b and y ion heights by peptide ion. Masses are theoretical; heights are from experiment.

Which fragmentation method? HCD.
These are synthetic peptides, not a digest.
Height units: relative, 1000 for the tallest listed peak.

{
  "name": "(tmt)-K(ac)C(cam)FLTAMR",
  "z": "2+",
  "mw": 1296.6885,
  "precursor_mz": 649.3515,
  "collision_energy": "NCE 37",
  "mz": [175.119, 306.159, 377.197, 400.276, 410.733, 461.257, 478.244, 560.306, 591.328, 707.375, 738.397, 820.459, 898.427, 921.507, 992.544, 1123.584],
  "I": [1000, 70, 80, 500, 50, 210, 130, 300, 70, 460, 150, 350, 410, 340, 290, 150],
  "ion": ["y1+", "y2+", "y3+", "b1+", "b4++", "b5++", "y4+", "b2+", "y5+", "b3+", "y6+", "b4+", "y7+", "b5+", "b6+", "b7+"]
}

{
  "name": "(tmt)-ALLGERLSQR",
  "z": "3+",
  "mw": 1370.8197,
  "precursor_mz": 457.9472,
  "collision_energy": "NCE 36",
  "mz": [175.119, 252.150, 301.207, 303.178, 330.201, 390.210, 394.722, 414.291, 423.233, 435.274, 479.775, 491.816, 503.294, 527.375, 535.332, 536.317, 584.397, 599.361, 659.395, 713.440, 845.459, 958.543],
  "I": [560, 20, 380, 80, 280, 420, 20, 1000, 50, 310, 80, 60, 460, 340, 240, 200, 340, 350, 20, 200, 20, 20],
  "ion": ["y1+", "y4++", "b1+", "y2+", "y5++", "y3+", "y6++", "b2+", "y7++", "b6++", "y8++", "b7++", "y4+", "b3+", "b8++", "y9++", "b4+", "b9++", "y5+", "b5+", "y7+", "y8+"]
}

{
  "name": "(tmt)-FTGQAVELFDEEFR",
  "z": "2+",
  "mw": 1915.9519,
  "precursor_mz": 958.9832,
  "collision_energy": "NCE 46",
  "mz": [175.119, 322.187, 377.239, 451.230, 478.286, 535.308, 580.273, 663.366, 695.299, 734.403, 833.472, 842.368, 955.452, 962.514, 1075.599, 1084.495, 1183.563, 1254.600, 1439.680],
  "I": [950, 1000, 580, 200, 250, 300, 550, 770, 50, 630, 180, 30, 70, 180, 20, 20, 20, 20, 10],
  "ion": ["y1+", "y2+", "b1+", "y3+", "b2+", "b3+", "y4+", "b4+", "y5+", "b5+", "b6+", "y6+", "y7+", "b7+", "b8+", "y8+", "y9+", "y10+", "y12+"]
}

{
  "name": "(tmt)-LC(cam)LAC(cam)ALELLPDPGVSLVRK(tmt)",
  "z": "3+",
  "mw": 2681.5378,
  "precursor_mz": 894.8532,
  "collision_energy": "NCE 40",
  "mz": [343.254, 376.276, 503.285, 532.377, 542.856, 616.369, 648.896, 687.406, 705.438, 831.561, 847.437, 918.474, 987.651, 1031.558, 1084.704, 1160.600, 1199.731, 1273.685, 1296.784, 1386.769, 1409.868],
  "I": [90, 100, 170, 20, 1000, 160, 40, 240, 10, 40, 250, 410, 30, 190, 780, 330, 20, 90, 110, 20, 20],
  "ion": ["b1+", "y1+", "b2+", "y2+", "y8++", "b3+", "y10++", "b4+", "y11++", "y5+", "b5+", "b6+", "y7+", "b7+", "y8+", "b8+", "y9+", "b9+", "y10+", "b10+", "y11+"]
}

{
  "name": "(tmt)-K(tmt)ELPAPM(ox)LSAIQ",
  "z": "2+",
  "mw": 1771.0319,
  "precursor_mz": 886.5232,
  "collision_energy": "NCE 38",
  "mz": [147.076, 260.160, 331.198, 418.230, 547.852, 587.428, 621.370, 677.912, 716.471, 721.428, 756.947, 775.402, 813.489, 829.555, 926.608, 997.645, 1094.697, 1241.733],
  "I": [400, 220, 10, 10, 240, 170, 1000, 460, 530, 520, 130, 30, 10, 550, 110, 690, 10, 20],
  "ion": ["y1+", "y2+", "y3+", "y4+", "b6++", "b1+", "b7++", "b8++", "b2+", "b9++", "b10++", "y7+", "b11++", "b3+", "b4+", "b5+", "b6+", "b7+"]
}

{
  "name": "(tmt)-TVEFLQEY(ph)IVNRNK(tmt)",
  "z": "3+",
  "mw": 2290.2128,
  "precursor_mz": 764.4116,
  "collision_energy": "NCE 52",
  "mz": [323.714, 331.218, 376.276, 380.735, 430.286, 490.319, 559.329, 646.420, 706.397, 760.463, 819.481, 859.531, 947.540, 1076.583],
  "I": [10, 770, 290, 30, 430, 200, 1000, 10, 530, 20, 140, 20, 70, 40],
  "ion": ["y3++", "b1+", "y1+", "y4++", "b2+", "y2+", "b3+", "y3+", "b4+", "y4+", "b5+", "y5+", "b6+", "b7+"]
}